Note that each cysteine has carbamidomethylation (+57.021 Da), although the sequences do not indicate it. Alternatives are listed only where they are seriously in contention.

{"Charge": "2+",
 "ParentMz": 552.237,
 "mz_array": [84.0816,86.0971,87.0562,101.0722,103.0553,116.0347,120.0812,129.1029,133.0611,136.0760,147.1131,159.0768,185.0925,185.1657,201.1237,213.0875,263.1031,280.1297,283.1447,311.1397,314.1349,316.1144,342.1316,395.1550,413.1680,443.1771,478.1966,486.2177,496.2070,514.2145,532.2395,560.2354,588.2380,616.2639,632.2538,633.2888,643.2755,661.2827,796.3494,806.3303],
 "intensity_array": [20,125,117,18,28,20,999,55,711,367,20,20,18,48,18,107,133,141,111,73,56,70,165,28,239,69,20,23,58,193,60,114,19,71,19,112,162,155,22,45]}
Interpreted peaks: 87.0562 Imm-N | 116.0347 y1-17 | 120.0812 Imm-F | 133.0611 y1 | 136.0760 Imm-Y | 185.0925 int(PD-28) | 213.0875 int(PD) | 263.1031 y2-17 | 280.1297 y2 | 283.1447 int(FY-28) | 311.1397 int(FY) | 314.1349 b3 | 316.1144 int(DEA) | 342.1316 int(PDE) | 413.1680 int(PDEA) | 443.1771 b4 | 486.2177 a5 | 496.2070 b5-18 | 514.2145 b5 | 560.2354 int(PDEAF) | 633.2888 a6 | 643.2755 b6-18 | 661.2827 b6 | 806.3303 b7-18
Suggested sequence: TPDEAFYFN - secure, 99%
Mods: none | Molecular formula: C52H66N10O17 | Theoretical neutral mass: 1102.4607 Da | Intensity explained: 88% | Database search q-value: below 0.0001 | Precursor neutral mass: 1102.459 Da | Residues the ladder does not order: T1-D3

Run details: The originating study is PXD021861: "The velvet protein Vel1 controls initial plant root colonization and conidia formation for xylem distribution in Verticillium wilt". The biological source of the sample is Verticillium dahliae JR2. Experimental condition: strain: JR2; material: mycelium; medium: potato dextrose medium; time: 72 h growth; extract: GFP-Trap affinity pull-down. Proteins were proteolysed with trypsin. Instrument for these spectra: Q Exactive HF. Processing: isotope clusters collapsed and converted to charge 1; other peaks left as measured.